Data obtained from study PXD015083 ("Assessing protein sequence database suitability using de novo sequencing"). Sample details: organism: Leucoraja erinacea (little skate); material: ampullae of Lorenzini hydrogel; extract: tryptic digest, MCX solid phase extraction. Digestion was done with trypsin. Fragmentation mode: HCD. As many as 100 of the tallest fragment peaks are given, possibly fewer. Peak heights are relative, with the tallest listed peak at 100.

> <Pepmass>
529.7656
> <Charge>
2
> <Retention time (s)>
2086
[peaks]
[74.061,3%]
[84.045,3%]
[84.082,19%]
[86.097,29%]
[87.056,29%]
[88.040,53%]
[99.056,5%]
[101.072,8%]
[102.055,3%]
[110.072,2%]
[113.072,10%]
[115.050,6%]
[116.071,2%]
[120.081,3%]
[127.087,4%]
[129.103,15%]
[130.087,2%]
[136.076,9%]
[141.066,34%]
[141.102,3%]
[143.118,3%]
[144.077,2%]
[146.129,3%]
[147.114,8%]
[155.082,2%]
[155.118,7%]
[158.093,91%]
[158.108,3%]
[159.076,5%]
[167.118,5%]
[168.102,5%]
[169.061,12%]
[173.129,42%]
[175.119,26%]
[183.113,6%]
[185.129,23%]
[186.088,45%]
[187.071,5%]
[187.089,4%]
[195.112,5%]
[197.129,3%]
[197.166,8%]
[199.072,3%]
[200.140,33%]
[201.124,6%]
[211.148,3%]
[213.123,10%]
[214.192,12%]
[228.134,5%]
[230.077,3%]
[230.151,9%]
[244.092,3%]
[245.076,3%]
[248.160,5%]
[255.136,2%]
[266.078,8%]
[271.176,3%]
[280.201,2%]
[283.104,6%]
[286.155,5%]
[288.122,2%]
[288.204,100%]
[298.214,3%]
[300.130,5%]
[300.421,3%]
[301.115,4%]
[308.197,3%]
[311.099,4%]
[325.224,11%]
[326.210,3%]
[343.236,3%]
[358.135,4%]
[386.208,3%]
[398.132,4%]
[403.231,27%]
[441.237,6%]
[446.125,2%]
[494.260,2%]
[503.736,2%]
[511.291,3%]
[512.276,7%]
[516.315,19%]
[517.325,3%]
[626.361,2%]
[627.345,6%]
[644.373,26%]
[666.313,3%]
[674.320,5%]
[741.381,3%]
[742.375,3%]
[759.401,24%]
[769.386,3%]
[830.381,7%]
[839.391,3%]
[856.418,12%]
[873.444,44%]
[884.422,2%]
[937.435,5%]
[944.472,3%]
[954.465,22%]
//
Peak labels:
m/z 84.045: imm Q-NH3
m/z 86.097: imm L/I
m/z 87.056: a1
m/z 88.040: imm D
m/z 101.072: imm Q
m/z 158.093: a2
m/z 169.061: b2-NH3
m/z 175.119: y1
m/z 186.088: b2
m/z 187.089: b2 iso1
m/z 283.104: b3-NH3
m/z 300.130: b3
m/z 301.115: internal AND
m/z 398.132: b4-NH3
m/z 626.361: y5-H2O
m/z 627.345: y5-NH3
m/z 644.373: y5
m/z 742.375: y6-NH3
m/z 759.401: y6
m/z 769.386: b7
m/z 856.418: y7-NH3
m/z 873.444: y7
Best hit: NANDLIQDR, probability 85%; else NANDLQIDR, probability 15%
The order of two neighbouring residues is in doubt.
Monoisotopic mass: 1057.5152 Da; Matched intensity: 41%; Bonds covered: 5 of 8; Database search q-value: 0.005; Protein match: Catalase-like (LOC103523599, A0A1S3DSG7)